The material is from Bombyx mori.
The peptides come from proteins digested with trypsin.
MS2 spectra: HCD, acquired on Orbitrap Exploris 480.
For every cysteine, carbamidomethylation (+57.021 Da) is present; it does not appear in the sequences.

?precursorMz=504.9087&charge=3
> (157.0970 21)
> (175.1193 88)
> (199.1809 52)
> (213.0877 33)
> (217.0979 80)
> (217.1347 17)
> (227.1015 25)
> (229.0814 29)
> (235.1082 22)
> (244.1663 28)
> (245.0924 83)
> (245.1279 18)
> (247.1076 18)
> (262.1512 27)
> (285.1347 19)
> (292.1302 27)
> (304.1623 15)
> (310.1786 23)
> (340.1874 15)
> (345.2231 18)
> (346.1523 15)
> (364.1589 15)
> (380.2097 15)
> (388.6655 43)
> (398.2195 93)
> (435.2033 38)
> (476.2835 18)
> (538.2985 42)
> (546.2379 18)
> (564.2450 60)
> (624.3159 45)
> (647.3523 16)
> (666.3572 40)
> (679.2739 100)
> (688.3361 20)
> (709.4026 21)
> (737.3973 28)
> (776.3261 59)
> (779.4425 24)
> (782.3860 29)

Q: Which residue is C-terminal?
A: Arginine [R].

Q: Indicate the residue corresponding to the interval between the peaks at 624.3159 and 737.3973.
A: Delta = 113.0814; match: leucine or isoleucine (L/I) (residue mass 113.0841).

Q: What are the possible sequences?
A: LFHPELPDEMER [99%]

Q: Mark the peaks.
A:
175.1193  y1
213.0877  internal-PD
227.1015  internal-PE
285.1347  internal-FH
304.1623  y2
340.1874  internal-PEL
380.2097  b3-H2O
388.6655  y6++
398.2195  b3
435.2033  y3
546.2379  y4-H2O
564.2450  y4
624.3159  b5
679.2739  y5
709.4026  a6
737.3973  b6
776.3261  y6